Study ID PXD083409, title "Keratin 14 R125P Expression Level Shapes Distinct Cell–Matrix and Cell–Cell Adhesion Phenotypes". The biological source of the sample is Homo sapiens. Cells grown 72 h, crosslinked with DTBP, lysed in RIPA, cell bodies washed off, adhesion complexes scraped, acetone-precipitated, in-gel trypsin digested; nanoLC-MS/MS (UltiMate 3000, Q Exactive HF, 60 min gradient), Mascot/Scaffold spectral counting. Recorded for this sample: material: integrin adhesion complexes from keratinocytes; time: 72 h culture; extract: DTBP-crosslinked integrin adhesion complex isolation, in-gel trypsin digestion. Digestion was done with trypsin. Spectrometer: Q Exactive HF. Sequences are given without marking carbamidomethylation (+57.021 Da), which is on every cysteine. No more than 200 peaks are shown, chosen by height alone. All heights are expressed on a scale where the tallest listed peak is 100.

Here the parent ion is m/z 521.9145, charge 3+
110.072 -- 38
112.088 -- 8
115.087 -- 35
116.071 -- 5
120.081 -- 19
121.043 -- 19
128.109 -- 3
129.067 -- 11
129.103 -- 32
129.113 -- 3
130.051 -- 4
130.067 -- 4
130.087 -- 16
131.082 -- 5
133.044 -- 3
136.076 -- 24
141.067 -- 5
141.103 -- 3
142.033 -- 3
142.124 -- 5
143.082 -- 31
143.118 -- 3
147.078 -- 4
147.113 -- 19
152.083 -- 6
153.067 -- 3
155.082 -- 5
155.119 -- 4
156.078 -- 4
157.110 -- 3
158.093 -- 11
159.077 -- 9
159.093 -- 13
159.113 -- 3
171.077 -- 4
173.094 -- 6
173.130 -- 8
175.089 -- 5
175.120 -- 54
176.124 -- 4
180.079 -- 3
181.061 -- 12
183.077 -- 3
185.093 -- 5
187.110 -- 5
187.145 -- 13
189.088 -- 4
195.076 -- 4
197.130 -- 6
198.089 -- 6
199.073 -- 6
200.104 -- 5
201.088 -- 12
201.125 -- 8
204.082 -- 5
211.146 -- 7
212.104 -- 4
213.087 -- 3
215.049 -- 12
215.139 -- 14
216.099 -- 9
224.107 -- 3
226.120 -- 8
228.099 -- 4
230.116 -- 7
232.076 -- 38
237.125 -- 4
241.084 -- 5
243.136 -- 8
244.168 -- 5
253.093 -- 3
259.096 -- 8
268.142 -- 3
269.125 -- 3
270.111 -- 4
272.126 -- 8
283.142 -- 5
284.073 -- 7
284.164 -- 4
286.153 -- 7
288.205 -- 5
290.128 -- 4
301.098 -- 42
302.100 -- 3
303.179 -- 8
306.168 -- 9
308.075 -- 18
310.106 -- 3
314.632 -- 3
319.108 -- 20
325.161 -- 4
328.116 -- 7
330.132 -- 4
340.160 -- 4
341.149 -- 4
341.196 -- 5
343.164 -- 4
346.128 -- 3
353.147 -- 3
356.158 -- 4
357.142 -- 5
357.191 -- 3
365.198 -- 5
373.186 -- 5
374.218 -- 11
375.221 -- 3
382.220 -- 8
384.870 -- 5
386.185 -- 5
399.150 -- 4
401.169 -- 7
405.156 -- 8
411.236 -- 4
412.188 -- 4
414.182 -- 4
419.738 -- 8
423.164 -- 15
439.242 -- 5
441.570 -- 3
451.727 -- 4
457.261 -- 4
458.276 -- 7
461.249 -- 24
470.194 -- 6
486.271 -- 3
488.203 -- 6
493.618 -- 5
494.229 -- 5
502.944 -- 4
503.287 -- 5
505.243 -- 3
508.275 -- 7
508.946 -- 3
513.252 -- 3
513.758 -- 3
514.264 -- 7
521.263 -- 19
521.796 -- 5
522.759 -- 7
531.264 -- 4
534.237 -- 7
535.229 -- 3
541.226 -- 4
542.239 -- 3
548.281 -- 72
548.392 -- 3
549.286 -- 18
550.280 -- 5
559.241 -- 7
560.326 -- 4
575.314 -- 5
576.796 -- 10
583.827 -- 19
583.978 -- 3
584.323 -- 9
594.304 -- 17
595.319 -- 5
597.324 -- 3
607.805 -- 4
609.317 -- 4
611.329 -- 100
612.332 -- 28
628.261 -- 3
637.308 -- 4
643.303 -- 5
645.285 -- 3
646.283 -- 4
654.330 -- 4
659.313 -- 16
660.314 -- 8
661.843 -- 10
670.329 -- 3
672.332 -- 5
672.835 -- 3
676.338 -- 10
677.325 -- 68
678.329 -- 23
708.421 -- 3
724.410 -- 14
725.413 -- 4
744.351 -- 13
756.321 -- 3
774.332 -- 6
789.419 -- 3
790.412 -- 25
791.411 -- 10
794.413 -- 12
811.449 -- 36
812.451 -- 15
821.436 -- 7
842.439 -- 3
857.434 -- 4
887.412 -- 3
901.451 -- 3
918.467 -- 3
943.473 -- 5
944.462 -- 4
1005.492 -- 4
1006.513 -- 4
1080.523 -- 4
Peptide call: AAEESASQIQ(deam)SSAQR
Match probability: 99%
PTMs: deamidation on Q10 | Molecular formula: C61H102N20O28 | Theoretical neutral mass: 1562.7172 Da | Precursor mass error: +2.8 ppm | Share of listed intensity explained: 29% | Bonds covered: 13 of 14 | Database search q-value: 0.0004 | Source protein: Laminin subunit beta-3 (LAMB3, Q13751)
Peak labels: 112.088 -> imm. R-17, 115.087 -> a2, 129.113 -> imm. R, 143.082 -> b2, 157.110 -> y1-18, 158.093 -> y1-17, 175.120 -> y1, 176.124 -> y1 M+1, 272.126 -> b3, 286.153 -> y2-17, 303.179 -> y2, 328.116 -> int EES-18, 330.132 -> int AEE, 346.128 -> int EES, 357.191 -> y3-17, 374.218 -> y3, 375.221 -> y3 M+1, 401.169 -> b4, 461.249 -> y4, 470.194 -> b5-18, 488.203 -> b5, 541.226 -> b6-18, 548.281 -> y5, 549.286 -> y5 M+1, 559.241 -> b6, 628.261 -> b7-18, 659.313 -> y6-18, 660.314 -> y6-18 M+1, 677.325 -> y6, 678.329 -> y6 M+1, 756.321 -> b8-18, 774.332 -> b8, 790.412 -> y7, 791.411 -> y7 M+1, 887.412 -> b9, 901.451 -> y8-17, 918.467 -> y8, 1005.492 -> y9